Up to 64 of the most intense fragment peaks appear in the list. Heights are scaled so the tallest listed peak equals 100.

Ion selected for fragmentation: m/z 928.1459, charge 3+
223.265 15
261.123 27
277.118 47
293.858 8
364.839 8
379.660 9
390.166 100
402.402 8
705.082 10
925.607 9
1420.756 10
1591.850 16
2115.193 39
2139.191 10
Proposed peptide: [+42.0106]-AFEFMPGATVVGISYNNGVVLAAEKR
Certainty: 60%
Observed mass: 2781.416 Da
Annotation:
261.123: b2
277.118: FE internal
390.166: b3
1420.756: y13
2115.193: y21

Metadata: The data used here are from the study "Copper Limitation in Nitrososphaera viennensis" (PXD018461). Origin (species): Nitrososphaera viennensis EN76. Experimental condition: strain: EN76; material: cells; treatment: copper limitation (TETA chelator); time: 13 days; extract: TRIzol protein extract. Digested with trypsin. Recorded on Q Exactive Plus. The peak lists were processed by MaxQuant, which moves fragments of known charge to their 1+ m/z.